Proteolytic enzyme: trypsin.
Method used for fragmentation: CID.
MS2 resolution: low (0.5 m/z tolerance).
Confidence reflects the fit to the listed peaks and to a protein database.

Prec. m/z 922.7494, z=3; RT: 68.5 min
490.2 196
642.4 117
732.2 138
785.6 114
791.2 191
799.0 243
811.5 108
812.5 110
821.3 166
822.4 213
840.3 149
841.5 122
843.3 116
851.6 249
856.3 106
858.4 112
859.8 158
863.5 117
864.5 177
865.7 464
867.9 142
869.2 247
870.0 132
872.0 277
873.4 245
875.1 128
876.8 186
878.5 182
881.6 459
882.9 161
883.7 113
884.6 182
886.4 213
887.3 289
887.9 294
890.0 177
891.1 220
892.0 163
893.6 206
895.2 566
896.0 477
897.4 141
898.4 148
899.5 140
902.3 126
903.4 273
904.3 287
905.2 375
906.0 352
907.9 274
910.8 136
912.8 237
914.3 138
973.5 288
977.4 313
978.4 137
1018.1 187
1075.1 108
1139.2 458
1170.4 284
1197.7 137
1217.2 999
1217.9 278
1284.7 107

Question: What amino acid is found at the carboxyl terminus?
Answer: A = alanine.

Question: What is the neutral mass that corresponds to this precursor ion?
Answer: Neutral mass: 2765.226 Da; formula: (m/z − 1.00728) × 3.

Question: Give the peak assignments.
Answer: y4 490.2 | y6 732.2 | y9 1170.4 | y10²⁺ 642.4 | y13²⁺ 785.6 | y17²⁺ 973.5 | b6 821.3 | b8 977.4 | b10 1197.7 | b14²⁺ 799.0 | b15²⁺ 856.3 | b17²⁺ 1018.1 | b18²⁺ 1075.1 | b19²⁺ 1139.2 | b20²⁺ 1217.2 | y7 or y15²⁺ 895.2 | b8 M+1 978.4

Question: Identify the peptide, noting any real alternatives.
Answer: {"RYC[Carbamidomethyl]DILGVGYGDNLDC[Carbamidomethyl]YNQRPFA": "99%"}